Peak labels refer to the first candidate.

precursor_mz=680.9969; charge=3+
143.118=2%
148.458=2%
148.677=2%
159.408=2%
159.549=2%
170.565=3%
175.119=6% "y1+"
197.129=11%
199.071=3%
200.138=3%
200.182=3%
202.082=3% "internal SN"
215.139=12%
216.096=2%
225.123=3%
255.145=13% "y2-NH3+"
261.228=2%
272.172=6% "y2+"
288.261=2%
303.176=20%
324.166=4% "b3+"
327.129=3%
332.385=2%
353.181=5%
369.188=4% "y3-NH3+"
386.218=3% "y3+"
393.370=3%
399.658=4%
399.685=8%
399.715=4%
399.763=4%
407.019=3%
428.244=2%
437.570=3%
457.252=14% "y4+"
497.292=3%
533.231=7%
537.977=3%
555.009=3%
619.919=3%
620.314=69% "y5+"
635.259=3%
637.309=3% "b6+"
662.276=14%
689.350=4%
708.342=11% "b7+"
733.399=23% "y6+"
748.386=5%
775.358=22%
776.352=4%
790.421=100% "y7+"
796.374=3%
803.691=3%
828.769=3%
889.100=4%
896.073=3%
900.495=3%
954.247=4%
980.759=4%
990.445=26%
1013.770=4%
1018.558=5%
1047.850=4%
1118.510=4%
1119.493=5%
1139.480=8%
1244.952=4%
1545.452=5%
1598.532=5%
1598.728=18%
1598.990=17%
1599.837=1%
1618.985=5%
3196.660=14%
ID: VSHAQNASNDNLGIYANPR 0.99
Mods: none
Elemental formula: C85H133N29O30
Calculated monoisotopic mass: 2039.9773 Da
Bond coverage: 10 of 18
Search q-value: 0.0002
Protein match: LsmAD domain-containing protein (A0A5K4F317)
Measured neutral mass: 2039.969 Da
Residues the ladder does not order: V1-H3, A4-N6, S8-L12

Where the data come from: This sample is of Schistosoma mansoni origin. Experimental condition: material: esophageal fragment of adult worm; time: adult, 45 days after mouse infection. The digesting enzyme was trypsin. Mass spectrometer used: Q Exactive HF.